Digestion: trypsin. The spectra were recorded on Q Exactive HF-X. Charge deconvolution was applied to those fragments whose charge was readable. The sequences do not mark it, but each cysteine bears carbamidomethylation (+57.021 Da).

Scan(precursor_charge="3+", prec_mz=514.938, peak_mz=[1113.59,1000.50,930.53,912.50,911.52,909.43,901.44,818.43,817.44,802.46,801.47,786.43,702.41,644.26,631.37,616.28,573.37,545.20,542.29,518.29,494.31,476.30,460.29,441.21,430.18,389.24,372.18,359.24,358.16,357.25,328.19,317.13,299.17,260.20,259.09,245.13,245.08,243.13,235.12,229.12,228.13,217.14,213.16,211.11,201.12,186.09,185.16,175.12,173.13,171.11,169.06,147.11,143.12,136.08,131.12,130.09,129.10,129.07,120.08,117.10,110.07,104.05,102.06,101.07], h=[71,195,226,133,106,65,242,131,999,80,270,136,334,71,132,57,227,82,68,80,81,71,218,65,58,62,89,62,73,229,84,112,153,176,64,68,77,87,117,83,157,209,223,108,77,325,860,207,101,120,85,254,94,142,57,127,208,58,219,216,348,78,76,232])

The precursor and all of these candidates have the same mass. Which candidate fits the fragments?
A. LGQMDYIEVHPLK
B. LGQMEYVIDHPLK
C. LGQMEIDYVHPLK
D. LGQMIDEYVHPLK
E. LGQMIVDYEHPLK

E, peptide LGQMIVDYEHPLK.

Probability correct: 0.99
Labelled peaks:
110.07 → immonium H
147.11 → y1
901.44 → y7
101.07 → immonium Q
357.25 → y3
129.10 → y1-H2O
1000.50 → y8
260.20 → y2
299.17 → b3
136.08 → immonium Y
786.43 → y6
130.09 → y1-NH3
171.11 → b2
317.13 → int GQM
143.12 → a2
328.19 → int IVD
545.20 → int DYEH
494.31 → y4
104.05 → immonium M
102.06 → immonium E
1113.59 → y9